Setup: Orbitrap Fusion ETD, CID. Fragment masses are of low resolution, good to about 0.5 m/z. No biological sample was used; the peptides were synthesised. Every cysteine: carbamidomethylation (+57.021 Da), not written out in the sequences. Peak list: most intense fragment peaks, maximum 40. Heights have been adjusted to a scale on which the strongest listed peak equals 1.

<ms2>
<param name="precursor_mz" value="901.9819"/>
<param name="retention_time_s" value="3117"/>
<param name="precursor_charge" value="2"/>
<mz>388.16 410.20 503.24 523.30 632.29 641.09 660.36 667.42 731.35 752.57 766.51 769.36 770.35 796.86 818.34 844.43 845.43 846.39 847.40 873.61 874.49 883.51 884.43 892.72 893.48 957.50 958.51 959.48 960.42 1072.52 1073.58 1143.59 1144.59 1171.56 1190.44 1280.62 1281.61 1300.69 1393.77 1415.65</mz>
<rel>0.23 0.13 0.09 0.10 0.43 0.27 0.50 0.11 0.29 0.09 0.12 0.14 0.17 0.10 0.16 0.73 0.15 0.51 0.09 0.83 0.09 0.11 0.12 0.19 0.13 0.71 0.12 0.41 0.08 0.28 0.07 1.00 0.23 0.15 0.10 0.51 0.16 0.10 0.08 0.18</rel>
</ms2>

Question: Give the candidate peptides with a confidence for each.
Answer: (-17.03)-QVAQLHWILVEDAAAR
Reliability: 99%
Lower-ranked matches: none in contention

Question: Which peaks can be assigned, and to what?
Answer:
m/z 388.16: y4
m/z 410.20: b4
m/z 503.24: y5
m/z 523.30: b5
m/z 632.29: y6
m/z 641.09: y11^2
m/z 660.36: b6
m/z 731.35: y7
m/z 752.57: y13-H2O^2
m/z 796.86: y14^2
m/z 818.34: a7
m/z 844.43: y8
m/z 845.43: y8 13C
m/z 846.39: b7
m/z 847.40: b7 13C
m/z 957.50: y9
m/z 958.51: y9 13C
m/z 959.48: b8
m/z 960.42: b8 13C
m/z 1072.52: b9
m/z 1073.58: b9 13C
m/z 1143.59: y10
m/z 1144.59: y10 13C
m/z 1171.56: b10
m/z 1280.62: y11
m/z 1281.61: y11 13C
m/z 1300.69: b11
m/z 1393.77: y12
m/z 1415.65: b12

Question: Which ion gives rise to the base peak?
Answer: The ion observed at m/z 1143.59 is y10. It represents the last 10 residues (WILVEDAAAR), charge 1+.

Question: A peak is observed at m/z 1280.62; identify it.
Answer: m/z 1280.62 is identified as y11, representing the last 11 residues (HWILVEDAAAR), charge 1+.

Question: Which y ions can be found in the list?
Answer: y4, y5, y6, y7, y8, y9, y10, y11, y12 and y14.